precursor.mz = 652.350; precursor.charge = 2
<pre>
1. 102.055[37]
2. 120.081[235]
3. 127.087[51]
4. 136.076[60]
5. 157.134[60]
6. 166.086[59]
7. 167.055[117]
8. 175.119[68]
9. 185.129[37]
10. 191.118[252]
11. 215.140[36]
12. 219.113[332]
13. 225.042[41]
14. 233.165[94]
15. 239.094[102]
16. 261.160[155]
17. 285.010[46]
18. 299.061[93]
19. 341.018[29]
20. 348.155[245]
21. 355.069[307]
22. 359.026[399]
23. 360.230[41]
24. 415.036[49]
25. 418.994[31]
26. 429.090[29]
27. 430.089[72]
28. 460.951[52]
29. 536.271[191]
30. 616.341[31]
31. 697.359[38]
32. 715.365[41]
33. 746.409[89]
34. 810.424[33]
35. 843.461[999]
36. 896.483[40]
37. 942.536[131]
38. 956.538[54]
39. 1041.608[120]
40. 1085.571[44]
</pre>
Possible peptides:
  AFELPPLPYEK [99%]
PTMs: none; Theoretical neutral mass: 1302.6860 Da; Share of listed intensity explained: 51%; Backbone bonds with an ion: 5 of 10; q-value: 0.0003; Source protein: Superoxide dismutase [Fe] (sodB, P53641); Position in protein: 2-12; Taxon: Pseudomonas aeruginosa; Precursor neutral mass: 1302.685 Da
Fragment assignments:
536.271 y4
746.409 y6
843.461 y7
956.538 y8
219.113 b2
348.155 b3
191.118 a2
697.359 int(PPLPYE)
102.055 immonium E
120.081 immonium F
136.076 immonium Y

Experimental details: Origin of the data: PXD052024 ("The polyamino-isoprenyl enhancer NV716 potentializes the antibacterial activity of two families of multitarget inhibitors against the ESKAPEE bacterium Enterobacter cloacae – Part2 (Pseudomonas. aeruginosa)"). Organism(s): Pseudomonas aeruginosa BWHPSA046. Sample conditions: strain: PAO1; material: total cell lysate; extract: streptavidin enrichment of desthiobiotin-clicked proteins. The enzyme used for digestion was trypsin. Recorded on Q Exactive Plus. Charge deconvolution was applied to those fragments whose charge was readable.